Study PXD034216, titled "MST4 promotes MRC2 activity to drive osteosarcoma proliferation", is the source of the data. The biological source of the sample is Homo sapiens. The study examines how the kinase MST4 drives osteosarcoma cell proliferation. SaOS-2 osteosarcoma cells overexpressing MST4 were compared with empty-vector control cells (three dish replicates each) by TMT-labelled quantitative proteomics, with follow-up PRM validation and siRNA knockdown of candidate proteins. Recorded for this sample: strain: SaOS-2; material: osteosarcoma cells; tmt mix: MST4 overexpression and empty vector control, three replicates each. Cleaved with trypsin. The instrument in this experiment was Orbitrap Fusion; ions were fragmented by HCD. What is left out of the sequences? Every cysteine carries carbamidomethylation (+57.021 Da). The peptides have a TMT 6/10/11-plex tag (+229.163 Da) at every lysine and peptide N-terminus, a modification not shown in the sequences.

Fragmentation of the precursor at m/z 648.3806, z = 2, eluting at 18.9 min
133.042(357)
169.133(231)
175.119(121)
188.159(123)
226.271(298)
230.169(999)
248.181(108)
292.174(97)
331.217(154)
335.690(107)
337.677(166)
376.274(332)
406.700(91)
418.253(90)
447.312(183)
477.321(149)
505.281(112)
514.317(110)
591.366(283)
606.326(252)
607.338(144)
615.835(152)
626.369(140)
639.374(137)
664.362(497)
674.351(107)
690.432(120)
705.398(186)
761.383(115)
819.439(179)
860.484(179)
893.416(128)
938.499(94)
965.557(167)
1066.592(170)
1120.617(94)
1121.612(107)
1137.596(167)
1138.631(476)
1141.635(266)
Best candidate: TSSTVNTK (prob. 99%)
Mods: only the fixed ones
Elemental formula: C49[13C]8H100N12[15N]2O19
Intensity explained: 40%
Source protein: Sodium bicarbonate cotransporter 3 (SLC4A7, Q9Y6M7)
Order not fixed by the main ion series: none
Explained peaks: 376.274: y1 | 477.321: y2 | 591.366: y3 | 690.432: y4 | 965.557: y7 | 331.217: b1 | 418.253: b2 | 505.281: b3 | 606.326: b4 | 705.398: b5 | 819.439: b6 | 639.374: p-18^2 | 230.169: tag ion